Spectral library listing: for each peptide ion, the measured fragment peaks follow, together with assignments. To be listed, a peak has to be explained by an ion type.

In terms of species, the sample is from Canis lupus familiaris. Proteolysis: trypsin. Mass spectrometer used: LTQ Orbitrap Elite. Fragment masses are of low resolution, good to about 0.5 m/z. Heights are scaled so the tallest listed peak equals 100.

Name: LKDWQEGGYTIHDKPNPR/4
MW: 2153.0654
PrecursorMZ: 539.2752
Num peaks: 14
336.27 8 b_5²⁺
400.78 11 b_6²⁺
432.36 38 y_7²⁺
452.39 11 y_12³⁺
483.33 10 y_4
489.23 41 y_8²⁺ or y_13-H2O³⁺
611.34 11 y_5
621.03 8 y_10²⁺
649.57 22 y_11²⁺
671.39 10 b_5
678.05 100 y_12²⁺
681.16 15 y_17³⁺
742.50 42 y_13²⁺
800.50 6 b_6
Assignment confidence: 0.99

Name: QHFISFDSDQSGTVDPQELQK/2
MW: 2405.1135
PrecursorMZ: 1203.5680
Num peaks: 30
509.36 5 b_4-NH3
596.34 5 b_5-NH3
724.32 3 y_6-H2O
725.31 4 y_6-NH3
742.32 100 y_6 or b_6-H2O
857.40 30 y_7 or b_7-H2O
956.40 4 y_8
1057.53 6 y_9
1058.53 4 y_9 13C
1060.44 9 b_9-NH3
1061.45 5 b_9-NH3 13C
1114.51 5 y_10
1275.49 3 b_11-NH3
1312.62 6 y_12-NH3
1444.72 7 y_13
1513.71 5 y_14-H2O
1514.63 11 y_14-NH3
1515.57 7 y_14-NH3 13C
1531.67 22 y_14
1532.69 20 y_14 13C
1549.68 8 b_14
1646.72 45 y_15
1647.62 71 b_15-NH3
1648.60 29 b_15-NH3 13C
1664.76 14 b_15
1665.78 10 b_15 13C
1793.66 6 y_16
1872.79 4 b_17-NH3
1880.77 15 y_17
1881.82 7 y_17 13C
Assignment confidence: 0.99